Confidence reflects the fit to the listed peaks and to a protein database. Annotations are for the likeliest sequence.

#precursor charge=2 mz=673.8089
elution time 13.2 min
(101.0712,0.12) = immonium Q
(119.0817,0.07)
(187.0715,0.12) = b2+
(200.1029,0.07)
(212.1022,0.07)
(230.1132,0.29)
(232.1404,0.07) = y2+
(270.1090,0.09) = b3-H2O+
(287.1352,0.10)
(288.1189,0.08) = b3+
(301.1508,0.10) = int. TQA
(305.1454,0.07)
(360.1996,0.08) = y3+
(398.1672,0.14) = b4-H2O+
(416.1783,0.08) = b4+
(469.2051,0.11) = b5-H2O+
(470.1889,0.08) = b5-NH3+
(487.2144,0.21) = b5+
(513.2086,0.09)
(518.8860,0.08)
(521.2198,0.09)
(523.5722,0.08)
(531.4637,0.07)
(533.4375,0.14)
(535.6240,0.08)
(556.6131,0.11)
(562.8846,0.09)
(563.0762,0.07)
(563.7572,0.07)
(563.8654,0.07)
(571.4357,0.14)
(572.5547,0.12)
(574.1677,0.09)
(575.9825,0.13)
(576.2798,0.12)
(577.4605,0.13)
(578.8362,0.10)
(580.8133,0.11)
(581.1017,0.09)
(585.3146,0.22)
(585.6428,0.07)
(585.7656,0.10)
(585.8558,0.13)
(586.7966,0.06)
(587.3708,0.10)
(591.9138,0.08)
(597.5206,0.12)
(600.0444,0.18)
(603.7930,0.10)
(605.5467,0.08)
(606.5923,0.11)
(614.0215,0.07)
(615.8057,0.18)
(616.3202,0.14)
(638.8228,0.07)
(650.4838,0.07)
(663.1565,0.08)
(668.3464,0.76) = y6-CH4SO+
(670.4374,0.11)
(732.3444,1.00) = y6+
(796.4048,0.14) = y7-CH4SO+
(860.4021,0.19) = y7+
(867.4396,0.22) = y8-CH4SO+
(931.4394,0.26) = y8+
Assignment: ADTQAQPQM[Oxidation]QGR (99%)
Formula: C52H87N19O21S
Precursor mass error: -0.9 ppm
Matched intensity: 44%
Bond coverage: 7 of 11
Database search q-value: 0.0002
Measured neutral mass: 1345.603 Da
Residues whose order the peaks leave open: A1-D2, P7-M9, G11-R12

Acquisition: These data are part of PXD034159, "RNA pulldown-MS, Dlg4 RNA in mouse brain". organism=Mus musculus. Sample details: material: brain lysate; extract: RNA pulldown eluate (biotin elution). The protein sample was treated with trypsin for digestion. Note that the instrument was Q Exactive HF.